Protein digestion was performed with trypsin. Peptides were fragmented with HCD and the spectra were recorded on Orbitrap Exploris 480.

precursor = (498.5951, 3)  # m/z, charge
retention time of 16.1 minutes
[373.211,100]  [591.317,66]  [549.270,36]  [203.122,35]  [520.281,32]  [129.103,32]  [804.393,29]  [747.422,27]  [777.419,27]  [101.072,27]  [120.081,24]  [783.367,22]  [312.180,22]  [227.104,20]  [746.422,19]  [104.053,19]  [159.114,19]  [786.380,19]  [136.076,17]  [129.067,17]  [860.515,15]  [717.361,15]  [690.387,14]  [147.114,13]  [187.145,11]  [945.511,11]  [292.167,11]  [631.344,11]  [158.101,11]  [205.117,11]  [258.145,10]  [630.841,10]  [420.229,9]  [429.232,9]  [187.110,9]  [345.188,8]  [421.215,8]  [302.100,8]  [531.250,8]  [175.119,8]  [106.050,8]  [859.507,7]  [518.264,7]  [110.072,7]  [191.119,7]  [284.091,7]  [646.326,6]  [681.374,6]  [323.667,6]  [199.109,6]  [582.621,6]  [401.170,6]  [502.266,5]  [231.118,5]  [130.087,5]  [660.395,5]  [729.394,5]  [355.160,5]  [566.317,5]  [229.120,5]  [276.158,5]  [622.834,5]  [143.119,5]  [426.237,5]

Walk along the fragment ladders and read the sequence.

The 3+ precursor ion, m/z 498.5951, has neutral mass 1492.763 Da.

The y ions, taken from the C-terminus, build up from water plus a proton (19.018):
y1 147.114: +128.096 = K
y2 276.158: +129.044 = E
y3 373.211: +97.053 = P
y4 520.281: +147.070 = F
y5 591.317: +71.036 = A
y6 690.387: +99.070 = V
y7 777.419: +87.032 = S
y9 945.511: +168.092 = a gap (could be A + P, in either order)
Spacing between the final y ion and MH+: 548.26 = a gap of unknown composition

In the b series, reading runs from the N-terminus and begins at a proton (1.007):
b(n) 129.067: +128.060 = a gap (could be Q, or A + G, in either order)
b(n) 420.229: +291.162 = a gap (could be K + Y, in either order)
b(n) 549.270: +129.041 = E
b(n) 646.326: +97.056 = P
b(n) 717.361: +71.035 = A
b(n) 804.393: +87.032 = S

Result: [128.060 Da][291.162 Da]EPASVAFPEK, incomplete where a mass is shown.

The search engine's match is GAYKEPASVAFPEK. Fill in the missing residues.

GA weighs 128.059, for the gap of 128.060.
YK weighs 291.158, for the gap of 291.162.
Total: 1492.756 Da calculated, 1492.763 Da from the precursor.

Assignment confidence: 99%
Peak assignments:
y1+: 147.114
y2+: 276.158
y3+: 373.211
y3++: 187.110
y4+: 520.281
y5+: 591.317
y6+: 690.387
y7+: 777.419
y9+: 945.511
b2+: 129.067
b4+: 420.229
b5+: 549.270
b6+: 646.326
b6++: 323.667
b7+: 717.361
b8+: 804.393
y1-H2O+: 129.103
y1-NH3+: 130.087
y2-H2O+: 258.145
y4-H2O+: 502.266
b8-H2O+: 786.380
a2+: 101.072
internal EP-CO: 199.109
internal EP: 227.104
internal YK: 292.167
internal KEPA: 426.237
internal YKEP: 518.264
immonium F: 120.081
immonium Y: 136.076